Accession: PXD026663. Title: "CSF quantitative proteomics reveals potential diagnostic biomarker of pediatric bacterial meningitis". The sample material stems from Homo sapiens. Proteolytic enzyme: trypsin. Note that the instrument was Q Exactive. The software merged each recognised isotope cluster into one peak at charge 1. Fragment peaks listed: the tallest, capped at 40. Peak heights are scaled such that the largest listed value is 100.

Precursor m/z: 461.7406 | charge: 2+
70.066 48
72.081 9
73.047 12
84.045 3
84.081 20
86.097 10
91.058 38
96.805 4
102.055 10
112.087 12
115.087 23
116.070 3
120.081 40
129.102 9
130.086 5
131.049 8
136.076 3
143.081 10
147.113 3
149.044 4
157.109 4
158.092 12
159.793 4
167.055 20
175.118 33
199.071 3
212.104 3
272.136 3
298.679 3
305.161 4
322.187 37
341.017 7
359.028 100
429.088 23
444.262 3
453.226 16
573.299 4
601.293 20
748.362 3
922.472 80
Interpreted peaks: y1 +R at 175.118, y2 +F at 322.187, b2 +RD at 272.136, b5 +SLE at 601.293, b6 +F at 748.362, y1-H2O at 157.109, y1-NH3 at 158.092, y2-NH3 at 305.161, a5 at 573.299, precursor-NH3++ at 453.226, precursor at 922.472, imm(E-H2O) at 84.045, imm(L/I) at 86.097, imm(E) at 102.055, imm(R-NH3) at 112.087, imm(F) at 120.081
Peptide candidates:
  RDSLEFR - 80%
  something else - 20%